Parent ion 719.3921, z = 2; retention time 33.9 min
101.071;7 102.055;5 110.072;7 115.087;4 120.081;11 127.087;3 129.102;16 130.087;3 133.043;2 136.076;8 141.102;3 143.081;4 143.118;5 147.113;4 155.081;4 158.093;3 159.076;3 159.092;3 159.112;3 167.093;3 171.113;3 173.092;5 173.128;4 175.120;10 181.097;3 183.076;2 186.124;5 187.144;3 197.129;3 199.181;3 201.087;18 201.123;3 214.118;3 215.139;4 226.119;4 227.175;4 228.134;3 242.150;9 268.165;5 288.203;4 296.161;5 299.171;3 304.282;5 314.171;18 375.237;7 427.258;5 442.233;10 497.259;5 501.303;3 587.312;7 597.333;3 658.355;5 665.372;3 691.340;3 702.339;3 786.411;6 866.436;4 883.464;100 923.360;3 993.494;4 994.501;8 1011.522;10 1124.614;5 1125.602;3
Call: EAILQPGAAPDSLR
Confidence: almost certain, 99%
Modified residues: none
Chemical formula: C62H104N18O21
Intensity explained: 68%
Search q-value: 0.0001
Species: Toxoplasma gondii
Observed mass: 1436.770 Da
Identified fragments:
imm Q: 101.071
a1: 102.055
internal AA-CO: 115.087
internal PG-CO: 127.087
internal AA: 143.081
internal PG: 155.081
y1-NH3: 158.093
a2: 173.092
internal SL-CO: 173.128
y1: 175.120
b2-H2O: 183.076
internal IL-CO: 199.181
b2: 201.087
internal SL: 201.123
internal QP: 226.119
internal IL: 227.175
internal LQ: 242.150
y2: 288.203
b3-H2O: 296.161
b3: 314.171
y3: 375.237
b4: 427.258
y9(2+): 442.233
y10-H2O(2+): 497.259
y5: 587.312
y6: 658.355
y8: 786.411
y9-NH3: 866.436
y9: 883.464
y10-NH3: 994.501
y10: 1011.522
y11: 1124.614

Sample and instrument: This sample is of Toxoplasma gondii GT1 origin. Recorded for this sample: material: tachyzoites. Digestion enzyme: trypsin. Acquisition was done on Q Exactive.